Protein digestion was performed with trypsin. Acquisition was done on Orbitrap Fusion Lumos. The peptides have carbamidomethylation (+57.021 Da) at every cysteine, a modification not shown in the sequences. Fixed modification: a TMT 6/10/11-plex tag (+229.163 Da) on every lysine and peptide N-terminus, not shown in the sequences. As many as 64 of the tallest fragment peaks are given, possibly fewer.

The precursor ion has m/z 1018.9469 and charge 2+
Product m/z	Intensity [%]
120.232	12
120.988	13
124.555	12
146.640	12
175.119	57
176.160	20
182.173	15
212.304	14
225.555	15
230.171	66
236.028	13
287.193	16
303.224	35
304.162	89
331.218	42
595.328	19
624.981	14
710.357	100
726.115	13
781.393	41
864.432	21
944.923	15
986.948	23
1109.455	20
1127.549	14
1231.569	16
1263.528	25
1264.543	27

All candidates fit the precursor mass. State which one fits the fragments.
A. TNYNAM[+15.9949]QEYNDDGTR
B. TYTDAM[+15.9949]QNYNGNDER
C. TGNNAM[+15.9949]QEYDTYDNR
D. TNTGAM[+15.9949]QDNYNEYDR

Option B: TYTDAM[+15.9949]QNYNGNDER. Per candidate, the matched b and y ions number 2 for A, 7 for B, 2 for C and 2 for D.

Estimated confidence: 99%
Peak labels:
mz,ion
175.119,y1
304.162,y2
1109.455,y9
331.218,b1
595.328,b3
710.357,b4
781.393,b5
864.432,b6-64
303.224,a1
986.948,precursor-64^2+
230.171,intact tag